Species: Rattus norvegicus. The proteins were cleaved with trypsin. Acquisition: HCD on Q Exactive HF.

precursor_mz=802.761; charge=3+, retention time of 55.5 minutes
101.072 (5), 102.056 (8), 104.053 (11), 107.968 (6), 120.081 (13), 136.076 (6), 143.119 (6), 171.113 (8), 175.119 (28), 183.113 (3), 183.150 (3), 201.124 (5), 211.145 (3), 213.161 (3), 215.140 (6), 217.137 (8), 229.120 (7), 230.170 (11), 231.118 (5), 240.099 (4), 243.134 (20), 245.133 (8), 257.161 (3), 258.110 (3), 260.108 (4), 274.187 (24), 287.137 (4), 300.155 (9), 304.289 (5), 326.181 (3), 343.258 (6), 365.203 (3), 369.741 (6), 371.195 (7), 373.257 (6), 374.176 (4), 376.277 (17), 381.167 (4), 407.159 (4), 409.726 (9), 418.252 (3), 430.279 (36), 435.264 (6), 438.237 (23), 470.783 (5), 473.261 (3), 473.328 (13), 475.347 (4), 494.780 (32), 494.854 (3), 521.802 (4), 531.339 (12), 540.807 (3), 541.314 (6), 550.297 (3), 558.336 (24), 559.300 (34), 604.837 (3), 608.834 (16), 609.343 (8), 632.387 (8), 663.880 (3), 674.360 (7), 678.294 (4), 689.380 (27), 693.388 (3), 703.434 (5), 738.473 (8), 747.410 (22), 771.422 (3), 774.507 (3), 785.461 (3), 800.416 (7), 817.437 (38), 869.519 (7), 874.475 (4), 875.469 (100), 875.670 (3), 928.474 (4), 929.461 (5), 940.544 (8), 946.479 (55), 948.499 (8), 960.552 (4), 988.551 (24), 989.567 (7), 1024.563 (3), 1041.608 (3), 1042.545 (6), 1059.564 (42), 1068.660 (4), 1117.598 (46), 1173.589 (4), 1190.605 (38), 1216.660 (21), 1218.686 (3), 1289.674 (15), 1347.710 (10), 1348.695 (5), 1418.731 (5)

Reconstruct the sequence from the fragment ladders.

The precursor ion (m/z 802.761, charge 3+) has a neutral mass of 2405.261 Da.

y ladder, starting at 19.018 for water plus a proton, read from the C-terminus:
y1 175.119: +156.101 = R
y2 274.187: +99.068 = V
y3 373.257: +99.070 = V
y4 430.279: +57.022 = G
y5 558.336: +128.057 = Q
y6 689.380: +131.044 = M
y7 817.437: +128.057 = Q
y8 946.479: +129.042 = E
y9 1059.564: +113.085 = L/I
y10 1190.605: +131.041 = M
y11 1289.674: +99.069 = V
y12 1418.731: +129.057 = E
Interval from the last y ion to the full peptide (MH+): 987.54 = residues not identified by this step

Here is the b series, read from the N-terminus and starting from a proton (1.007):
b2 418.252: +417.245 = a gap that fits G + M, or S + T, after taking off the terminal +229.16 (order open)
b3 531.339: +113.087 = L/I
b4 632.387: +101.048 = T
b5 747.410: +115.023 = D
b ion 875.469: +128.059 = a gap that fits Q, or A + G (order open)
b ion 988.551: +113.082 = L/I
b ion 1117.598: +129.047 = E
b ion 1216.660: +99.062 = V
b ion 1347.710: +131.050 = M

Reading, N- to C-terminus: [417.245 Da]LTD[128.059 Da]LEVMLEQMQGVVR (unresolved stretches are given as masses). L is written for L/I.

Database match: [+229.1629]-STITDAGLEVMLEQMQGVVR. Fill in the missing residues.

[+229.1629]-ST accounts for the 417.245 gap (calc. 417.243).
AG accounts for the 128.059 gap (calc. 128.059).
The whole peptide comes to 2405.250 Da, against 2405.261 measured.

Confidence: near certain, 99%
Annotation:
  101.072 immonium Q
  102.056 immonium E
  104.053 immonium M
  143.119 internal-GL-28
  171.113 internal-GL
  175.119 y1
  201.124 internal-EV-28
  215.140 internal-TI
  217.137 internal-ML-28
  229.120 internal-EV
  230.170 intact tag
  231.118 internal-VM
  240.099 internal-EQ-18
  243.134 internal-LE
  245.133 internal-ML
  257.161 y2-17
  258.110 internal-EQ
  260.108 internal-QM
  274.187 y2
  300.155 internal-GLE
  371.195 internal-LEQ
  373.257 y3
  374.176 internal-MLE
  418.252 b2
  430.279 y4
  531.339 b3
  541.314 y5-17
  558.336 y5
  632.387 b4
  689.380 y6
  747.410 b5
  800.416 y7-17
  817.437 y7
  875.469 b7
  928.474 y8-18
  929.461 y8-17
  946.479 y8
  988.551 b8
  1042.545 y9-17
  1059.564 y9
  1117.598 b9
  1173.589 y10-17
  1190.605 y10
  1216.660 b10
  1289.674 y11
  1347.710 b11
  1418.731 y12